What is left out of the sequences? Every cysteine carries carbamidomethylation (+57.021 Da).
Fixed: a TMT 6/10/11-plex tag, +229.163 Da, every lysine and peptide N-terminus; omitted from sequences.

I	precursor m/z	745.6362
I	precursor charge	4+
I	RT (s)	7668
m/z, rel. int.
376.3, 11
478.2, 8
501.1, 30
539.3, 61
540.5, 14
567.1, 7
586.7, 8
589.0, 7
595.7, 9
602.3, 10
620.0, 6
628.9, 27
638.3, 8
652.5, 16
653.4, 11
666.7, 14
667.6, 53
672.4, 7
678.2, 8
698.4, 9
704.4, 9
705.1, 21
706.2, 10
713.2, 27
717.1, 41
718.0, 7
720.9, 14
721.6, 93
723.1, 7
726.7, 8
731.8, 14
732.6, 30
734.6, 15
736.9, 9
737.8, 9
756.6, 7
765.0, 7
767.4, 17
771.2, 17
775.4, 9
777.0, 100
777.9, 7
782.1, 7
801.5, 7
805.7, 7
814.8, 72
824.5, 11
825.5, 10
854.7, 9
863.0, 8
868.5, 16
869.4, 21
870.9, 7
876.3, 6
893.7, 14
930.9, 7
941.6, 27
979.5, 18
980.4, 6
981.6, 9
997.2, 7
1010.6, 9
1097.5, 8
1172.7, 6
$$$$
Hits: {"TKENS[+79.9663]PHWEHVDLTDIYK": "very likely"}
PTMs: phosphorylation on S5 | Elemental formula: C123[13C]12H207N29[15N]3O41P | Calculated monoisotopic mass: 2978.5148 Da | Precursor error: +0.3 ppm | Backbone bonds with an ion: 9 of 17 | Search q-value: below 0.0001 | From protein: Glutamate receptor ionotropic, NMDA 2B (Grin2b, Q01097) | Observed mass: 2978.516 Da
Fragment assignments:
376.3 y1
501.1 b5-H3PO4++
539.3 y2
540.5 y2 isotope
595.7 y12+++ or b10+++
628.9 b11+++
652.5 y3
666.7 y9++ or b7++
721.6 precursor-H3PO4++++
731.8 y10++
767.4 y4
775.4 b9-H3PO4++
777.0 b15+++
814.8 b16+++
824.5 b9++ or y11++
868.5 y5
941.6 y13++
981.6 y6
1097.5 y16-H3PO4++ or b6-H3PO4

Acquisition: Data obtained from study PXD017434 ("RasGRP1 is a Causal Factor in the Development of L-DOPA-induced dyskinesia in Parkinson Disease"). Sample from Mus musculus. Conditions of this sample: material: striatum; treatment: L-DOPA; extract: phosphopeptide enrichment (Fe-NTA). The proteins underwent trypsin digestion. Data were collected with CID fragmentation on Orbitrap Fusion. Fragment m/z values are accurate only to about 0.5.